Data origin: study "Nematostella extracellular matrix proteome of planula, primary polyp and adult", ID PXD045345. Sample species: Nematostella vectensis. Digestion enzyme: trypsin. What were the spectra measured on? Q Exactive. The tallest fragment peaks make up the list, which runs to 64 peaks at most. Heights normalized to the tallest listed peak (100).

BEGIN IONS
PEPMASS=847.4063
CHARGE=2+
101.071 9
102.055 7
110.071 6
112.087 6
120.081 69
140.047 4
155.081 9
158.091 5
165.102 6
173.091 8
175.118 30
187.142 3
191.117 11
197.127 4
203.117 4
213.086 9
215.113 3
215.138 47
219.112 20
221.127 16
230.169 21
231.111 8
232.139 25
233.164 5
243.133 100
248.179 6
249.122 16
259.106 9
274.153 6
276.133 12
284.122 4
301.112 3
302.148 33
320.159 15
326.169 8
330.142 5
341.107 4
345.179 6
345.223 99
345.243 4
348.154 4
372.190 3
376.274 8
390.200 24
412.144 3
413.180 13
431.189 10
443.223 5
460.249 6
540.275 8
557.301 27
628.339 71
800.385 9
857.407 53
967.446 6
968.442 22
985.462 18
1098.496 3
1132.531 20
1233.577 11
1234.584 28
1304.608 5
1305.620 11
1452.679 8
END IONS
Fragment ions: 175.12 = y1, 232.14 = y2, 345.22 = y3, 460.25 = y4, 557.30 = y5, 628.34 = y6, 800.39 = y8, 857.41 = y9, 985.46 = y10, 1132.53 = y11, 1233.58 = y12, 1304.61 = y13, 243.13 = b2, 390.20 = b3, 158.09 = y1-NH3, 215.11 = y2-NH3, 540.28 = y5-NH3, 967.45 = y10-H2O, 968.44 = y10-NH3, 372.19 = b3-H2O, 443.22 = b4-H2O, 215.14 = a2, 155.08 = int. AT-H2O, 173.09 = int. AT, 191.12 = int. FA-CO, 213.09 = int. PD, 219.11 = int. FA, 221.13 = int. TF-CO, 231.11 = int. TF-H2O, 249.12 = int. TF, 276.13 = int. FQ, 284.12 = int. DAP, 301.11 = int. GGDA, 302.15 = int. FAT-H2O, 320.16 = int. FAT, 326.17 = int. PDI, 330.14 = int. EFA-H2O, 348.15 = int. EFA, 101.07 = Imm-Q, 102.06 = Imm-E, 112.09 = Imm-R-NH3, 120.08 = Imm-F
Ranked matches:
1. IEFATFQGGDAPDIGR: 0.90
Formula: C75H112N20O25
Precursor mass error: -7.5 ppm
Share of listed intensity explained: 83%
Cleavages seen: 13 of 15
Protein's organism: Nematostella vectensis
Observed mass: 1692.798 Da
Residues the ladder does not order: I1-E2, G9-D10